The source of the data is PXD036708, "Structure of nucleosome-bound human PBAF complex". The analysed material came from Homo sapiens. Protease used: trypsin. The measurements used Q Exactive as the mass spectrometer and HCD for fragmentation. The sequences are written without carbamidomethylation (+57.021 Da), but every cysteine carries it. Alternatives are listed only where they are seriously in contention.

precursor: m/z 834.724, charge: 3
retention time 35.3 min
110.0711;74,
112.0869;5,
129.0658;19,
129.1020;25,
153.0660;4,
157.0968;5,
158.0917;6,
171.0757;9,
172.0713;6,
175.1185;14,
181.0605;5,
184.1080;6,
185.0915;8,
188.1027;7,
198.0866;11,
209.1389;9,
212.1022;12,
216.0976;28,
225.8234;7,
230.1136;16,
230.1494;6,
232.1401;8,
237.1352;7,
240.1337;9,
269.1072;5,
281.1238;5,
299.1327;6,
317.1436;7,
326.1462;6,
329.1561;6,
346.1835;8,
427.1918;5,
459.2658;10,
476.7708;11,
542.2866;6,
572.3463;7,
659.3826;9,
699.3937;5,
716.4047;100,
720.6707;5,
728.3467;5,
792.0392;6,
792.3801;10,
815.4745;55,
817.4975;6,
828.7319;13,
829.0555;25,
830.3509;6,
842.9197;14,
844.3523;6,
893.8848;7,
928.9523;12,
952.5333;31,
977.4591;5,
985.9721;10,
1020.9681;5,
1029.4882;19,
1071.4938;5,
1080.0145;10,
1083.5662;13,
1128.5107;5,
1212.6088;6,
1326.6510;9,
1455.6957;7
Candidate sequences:
  GATNTSNGDTKENEMHVGSLLNGR, 99%
Molecular formula: C99H164N34O40S
Intensity explained: 91%
Bond coverage: 20 of 23
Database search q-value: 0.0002
Residues the ladder does not order: G1-A2, G8-D9, T10-K11
Assigned peaks:
ion	m/z
immonium H	110.0711
immonium R-NH3	112.0869
b2	129.0658
internal-VG-CO	129.1020
internal-VG	157.0968
y1-NH3	158.0917
internal-NG	172.0713
y1	175.1185
internal-TN-CO	188.1027
internal-TN-H2O	198.0866
internal-HV-CO	209.1389
b3-H2O	212.1022
internal-TN	216.0976
b3	230.1136
internal-TK	230.1494
y2	232.1401
internal-HV	237.1352
internal-MH	269.1072
internal-TNT-H2O	299.1327
internal-TNT	317.1436
b4-H2O	326.1462
y3-NH3	329.1561
y3	346.1835
b5-H2O	427.1918
y4	459.2658
y9 2+	476.7708
y10 2+	542.2866
y5	572.3463
y6	659.3826
y7	716.4047
y13 2+	728.3467
y22 3+	792.0392
y22 3+ isotope	792.3801
y8	815.4745
parent-H2O 3+	828.7319
parent-NH3 3+	829.0555
y15 2+	842.9197
b16 2+	844.3523
b17 2+	893.8848
y17 2+	928.9523
y9	952.5333
y18-NH3 2+	977.4591
y18 2+	985.9721
y19-NH3 2+	1020.9681
y19 2+	1029.4882
y20-NH3 2+	1071.4938
y20 2+	1080.0145
y10	1083.5662
y21-NH3 2+	1128.5107
y11	1212.6088
y12	1326.6510
y13	1455.6957